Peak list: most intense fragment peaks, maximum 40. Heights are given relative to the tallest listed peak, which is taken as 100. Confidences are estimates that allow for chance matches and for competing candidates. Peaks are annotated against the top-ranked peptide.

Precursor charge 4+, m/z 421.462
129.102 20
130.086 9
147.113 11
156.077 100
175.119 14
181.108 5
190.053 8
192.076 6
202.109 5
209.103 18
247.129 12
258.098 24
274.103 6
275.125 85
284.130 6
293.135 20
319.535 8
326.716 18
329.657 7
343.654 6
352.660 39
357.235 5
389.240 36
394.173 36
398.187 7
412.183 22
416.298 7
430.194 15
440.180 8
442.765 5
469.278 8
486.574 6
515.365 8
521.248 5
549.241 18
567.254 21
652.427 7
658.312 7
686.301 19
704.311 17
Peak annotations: y1 +K 147.113 | y6++ 357.235 | y8+++ +DK 319.535 | b2 +AH 209.103 | y1-H2O 129.102 | y1-NH3 130.086 | a2 181.108
Peptide call: AHQCGDDDKTRPLVK, good, 90%
Chemical formula: C69H115N23O24S
Theoretical neutral mass: 1681.8206 Da
Matched intensity: 11%
Bonds covered: 4 of 14
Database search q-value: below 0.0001
Protein: Telomerase RNA component interacting RNase (TRIR, Q9BQ61)
Order taken from the database: A1-H2, Q3-D7, D8-K9, T10-V14

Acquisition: Species: Homo sapiens. Conditions of this sample: strain: HEK293; material: cell lysate; extract: GFP-Trap affinity pull-down. Proteins were cut into peptides with trypsin. The instrument in this experiment was Q Exactive HF-X; ions were fragmented by HCD.